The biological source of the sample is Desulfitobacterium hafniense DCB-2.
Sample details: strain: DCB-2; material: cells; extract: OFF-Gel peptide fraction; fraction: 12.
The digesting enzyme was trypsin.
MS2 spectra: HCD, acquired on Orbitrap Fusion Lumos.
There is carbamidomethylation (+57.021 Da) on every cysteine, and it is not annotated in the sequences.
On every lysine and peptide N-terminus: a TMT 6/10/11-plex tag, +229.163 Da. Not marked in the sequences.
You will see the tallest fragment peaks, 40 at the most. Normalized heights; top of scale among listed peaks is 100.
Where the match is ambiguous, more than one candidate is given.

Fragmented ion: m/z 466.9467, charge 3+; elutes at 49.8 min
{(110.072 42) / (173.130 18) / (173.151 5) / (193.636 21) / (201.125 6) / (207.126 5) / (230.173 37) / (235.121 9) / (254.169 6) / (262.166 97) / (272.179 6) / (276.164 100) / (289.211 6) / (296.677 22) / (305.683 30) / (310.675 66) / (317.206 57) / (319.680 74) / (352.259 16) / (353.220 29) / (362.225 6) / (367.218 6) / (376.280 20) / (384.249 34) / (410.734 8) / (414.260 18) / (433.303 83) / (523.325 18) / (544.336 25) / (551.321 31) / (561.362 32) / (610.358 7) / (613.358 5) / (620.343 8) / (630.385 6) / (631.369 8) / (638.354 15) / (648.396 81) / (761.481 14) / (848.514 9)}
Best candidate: SPHSLSQGK 0.99
PTMs: only the fixed ones
Monoisotopic mass: 1397.8033 Da
Error: +10.7 ppm
Organism: Desulfitobacterium hafniense
Identified fragments:
| m/z | ion |
|---|---|
| 376.280 | y1 |
| 433.303 | y2 |
| 561.362 | y3 |
| 648.396 | y4 |
| 761.481 | y5 |
| 848.514 | y6 |
| 317.206 | b1 |
| 414.260 | b2 |
| 551.321 | b3 |
| 276.164 | b3 2+ |
| 638.354 | b4 |
| 319.680 | b4 2+ |
| 544.336 | y3-NH3 |
| 630.385 | y4-H2O |
| 631.369 | y4-NH3 |
| 620.343 | b4-H2O |
| 310.675 | b4-H2O 2+ |
| 367.218 | b5-H2O 2+ |
| 410.734 | b6-H2O 2+ |
| 289.211 | a1 |
| 523.325 | a3 |
| 610.358 | a4 |
| 173.130 | int SL-CO |
| 201.125 | int SL |
| 207.126 | int PH-CO |
| 235.121 | int PH |
| 110.072 | immonium H |
| 230.173 | tag ion |